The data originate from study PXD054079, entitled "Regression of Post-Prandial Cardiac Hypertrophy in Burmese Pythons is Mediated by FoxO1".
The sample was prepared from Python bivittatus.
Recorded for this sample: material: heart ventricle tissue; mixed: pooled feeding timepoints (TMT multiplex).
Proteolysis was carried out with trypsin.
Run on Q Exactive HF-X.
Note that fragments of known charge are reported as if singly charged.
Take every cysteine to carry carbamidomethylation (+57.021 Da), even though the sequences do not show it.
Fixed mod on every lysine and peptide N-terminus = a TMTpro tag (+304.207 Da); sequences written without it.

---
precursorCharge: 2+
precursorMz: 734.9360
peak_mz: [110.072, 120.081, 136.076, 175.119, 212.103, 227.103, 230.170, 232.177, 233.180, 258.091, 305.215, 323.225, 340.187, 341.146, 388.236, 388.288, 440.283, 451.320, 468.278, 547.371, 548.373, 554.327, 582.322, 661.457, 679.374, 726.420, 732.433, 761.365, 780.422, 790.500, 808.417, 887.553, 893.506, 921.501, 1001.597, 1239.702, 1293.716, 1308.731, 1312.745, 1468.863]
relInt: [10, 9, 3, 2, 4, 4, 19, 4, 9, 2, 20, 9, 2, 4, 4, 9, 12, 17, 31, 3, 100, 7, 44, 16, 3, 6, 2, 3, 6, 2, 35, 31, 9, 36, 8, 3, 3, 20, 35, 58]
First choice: YNPELPK, probability 0.99
Modified residues: only the fixed ones; Monoisotopic mass: 1467.8583 Da; Error: -0.6 ppm; Matched intensity: 76%; Bonds covered: 6 of 6; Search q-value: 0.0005; Measured neutral mass: 1467.857 Da
Ion assignments:
- 548.37: y_2
- 1468.86: precursor
- 582.32: b_2
- 921.50: b_5
- 808.42: b_4
- 887.55: y_5
- 468.28: b_1
- 305.22: intact tag
- 451.32: y_1
- 661.46: y_3
- 440.28: a_1
- 893.51: a_5
- 1001.60: y_6
- 554.33: a_2
- 726.42: precursor-NH3^2+
- 780.42: a_4
- 341.15: internal NPE
- 227.10: internal PE
- 212.10: internal NP
- 679.37: b_3
- 136.08: immonium Y
- 790.50: y_4
- 340.19: internal PEL